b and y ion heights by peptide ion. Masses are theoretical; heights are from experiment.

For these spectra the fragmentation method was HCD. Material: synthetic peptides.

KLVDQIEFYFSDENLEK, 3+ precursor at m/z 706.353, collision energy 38
147.113 0.190 <y_1>
242.186 0.080 <b_2>
276.155 0.290 <y_2>
292.674 0.020 <b_5^2+>
341.255 0.170 <b_3>
389.239 0.260 <y_3>
456.282 0.160 <b_4>
503.282 0.280 <y_4>
584.340 0.490 <b_5>
632.325 0.330 <y_5>
697.424 0.440 <b_6>
747.352 0.360 <y_6>
826.467 0.730 <b_7>
834.384 1.000 <y_7>
973.535 0.530 <b_8>
981.452 0.600 <y_8>
1136.599 0.130 <b_9>
1144.516 0.140 <y_9>
1291.584 0.030 <y_10>

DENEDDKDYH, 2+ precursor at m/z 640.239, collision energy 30
156.077 1.000 <y_1>
245.077 0.480 <b_2>
319.140 0.800 <y_2>
359.120 0.200 <b_3>
434.167 0.190 <y_3>
518.204 0.450 <y_8^2+>
562.262 0.170 <y_4>
582.726 0.140 <y_9^2+>
677.289 0.140 <y_5>
792.316 0.390 <y_6>
921.358 0.200 <y_7>
961.338 0.530 <b_8>
1035.401 0.280 <y_8>
1124.401 0.170 <b_9>

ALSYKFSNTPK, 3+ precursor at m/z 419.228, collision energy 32
147.113 0.110 <y_1>
185.128 0.230 <b_2>
244.166 0.620 <y_2>
272.160 0.020 <b_3>
345.213 0.090 <y_3>
411.229 0.380 <y_7^2+>
459.256 0.050 <y_4>
492.761 0.100 <y_8^2+>
536.277 0.320 <y_9^2+>
546.288 0.380 <y_5>
592.819 0.050 <y_10^2+>
693.357 1.000 <y_6>
821.452 0.430 <y_7>
984.515 0.020 <y_8>

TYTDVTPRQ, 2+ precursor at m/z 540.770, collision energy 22
265.118 0.438 <b_2>
366.166 0.075 <b_3>
400.230 0.225 <y_3>
408.714 0.112 <y_7^2+>
481.193 0.075 <b_4>
501.278 0.438 <y_4>
580.261 0.062 <b_5>
600.346 0.150 <y_5>
715.373 0.275 <y_6>
816.421 1.000 <y_7>

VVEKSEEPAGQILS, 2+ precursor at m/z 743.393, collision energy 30
199.144 0.480 <b_2>
219.134 0.360 <y_2>
328.187 0.080 <b_3>
449.729 0.260 <b_8^2+>
456.282 0.070 <b_4>
485.248 0.240 <b_9^2+>
513.759 0.140 <b_10^2+>
543.314 0.040 <b_5>
577.788 0.520 <b_11^2+>
634.330 0.290 <b_12^2+>
672.356 0.100 <b_6>
685.388 0.290 <y_7>
801.399 0.680 <b_7>
969.489 0.260 <b_9>
1026.510 0.230 <b_10>
1154.569 1.000 <b_11>
1267.653 0.370 <b_12>
1287.643 0.080 <y_12>

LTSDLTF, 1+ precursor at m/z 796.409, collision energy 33
166.086 0.050 <y_1>
215.139 0.590 <b_2>
267.134 0.230 <y_2>
417.198 1.000 <b_4>
530.282 0.100 <b_5>
631.330 0.060 <b_6>

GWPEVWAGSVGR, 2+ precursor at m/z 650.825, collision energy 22
244.108 0.080 <b_2>
470.203 0.010 <b_4>
475.262 0.050 <y_5>
529.275 1.000 <y_10^2+>
546.299 0.050 <y_6>
569.272 0.040 <b_5>
732.379 0.100 <y_7>
755.351 0.020 <b_6>
826.388 0.020 <b_7>
831.447 0.040 <y_8>
960.490 0.030 <y_9>
1057.542 0.110 <y_10>

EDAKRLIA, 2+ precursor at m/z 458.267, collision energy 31
203.139 0.160 <y_2>
245.077 0.250 <b_2>
300.659 0.030 <b_5^2+>
300.713 0.140 <y_5^2+>
336.232 1.000 <y_6^2+>
357.201 0.080 <b_6^2+>
393.745 0.380 <y_7^2+>
413.743 0.300 <b_7^2+>
472.324 0.460 <y_4>
600.310 0.080 <b_5>
600.419 0.460 <y_5>
671.456 0.710 <y_6>
713.394 0.130 <b_6>
786.483 0.210 <y_7>

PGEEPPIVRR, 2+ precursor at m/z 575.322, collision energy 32
155.081 0.180 <b_2>
175.119 0.340 <y_1>
284.124 0.280 <b_3>
320.716 0.090 <y_5^2+>
369.243 1.000 <y_6^2+>
413.167 0.430 <b_4>
430.288 0.020 <y_3>
433.764 0.170 <y_7^2+>
498.285 0.040 <y_8^2+>
510.219 0.050 <b_5>
526.796 0.130 <y_9^2+>
640.425 0.160 <y_5>
737.478 0.570 <y_6>
819.425 0.030 <b_8>
866.521 0.050 <y_7>
975.526 0.090 <b_9>
995.563 0.020 <y_8>
1052.585 0.070 <y_9>

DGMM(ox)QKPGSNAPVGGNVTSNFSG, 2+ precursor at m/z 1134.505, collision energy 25
304.096 0.050 <b_3>
310.140 0.090 <y_3>
424.183 0.130 <y_4>
451.132 0.150 <b_4>
511.215 0.180 <y_5>
567.239 0.030 <b_11^2+>
579.190 0.430 <b_5>
612.262 0.370 <y_6>
707.285 0.430 <b_6>
711.331 0.090 <y_7>
779.343 0.080 <b_16^2+>
804.338 0.050 <b_7>
828.877 0.270 <b_17^2+>
879.401 0.160 <b_18^2+>
882.395 0.030 <y_9>
909.442 0.050 <y_19^2+>
922.917 0.110 <b_19^2+>
939.417 0.410 <y_10>
979.938 0.280 <b_20^2+>
982.960 0.070 <y_20^2+>
1048.480 0.060 <y_21^2+>
1053.473 1.000 <b_21^2+>
1062.434 0.160 <b_10>
1076.991 0.080 <y_22^2+>
1096.989 0.270 <b_22^2+>
1133.471 0.750 <b_11>
1135.538 0.680 <y_12>
1206.575 0.120 <y_13>
1329.593 0.340 <b_13>
1386.614 0.040 <b_14>
1561.724 0.080 <y_17>

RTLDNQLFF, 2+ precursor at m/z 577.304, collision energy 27
166.086 0.180 <y_1>
300.659 0.030 <b_5^2+>
313.155 0.380 <y_2>
364.688 0.230 <b_6^2+>
371.240 0.030 <b_3>
421.230 0.110 <b_7^2+>
486.267 0.070 <b_4>
494.764 0.020 <b_8^2+>
600.310 0.040 <b_5>
728.369 0.650 <b_6>
841.453 1.000 <b_7>
988.521 0.240 <b_8>

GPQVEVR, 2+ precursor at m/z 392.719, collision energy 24
155.081 0.400 <b_2>
175.119 0.130 <y_1>
274.187 0.340 <y_2>
283.140 0.180 <b_3>
315.682 0.020 <y_5^2+>
364.208 0.560 <y_6^2+>
382.208 0.060 <b_4>
403.230 0.490 <y_3>
502.298 1.000 <y_4>
511.251 0.020 <b_5>
630.357 0.880 <y_5>

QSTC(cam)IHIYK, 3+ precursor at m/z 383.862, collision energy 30
147.113 0.793 <y_1>
280.663 0.540 <y_4^2+>
310.176 1.000 <y_2>
317.146 0.023 <b_3>
337.205 0.264 <y_5^2+>
417.221 0.770 <y_6^2+>
423.260 0.644 <y_3>
467.744 0.448 <y_7^2+>
502.237 0.138 <b_8^2+>
511.260 0.069 <y_8^2+>
560.319 0.977 <y_4>
673.403 0.575 <y_5>
833.434 0.368 <y_6>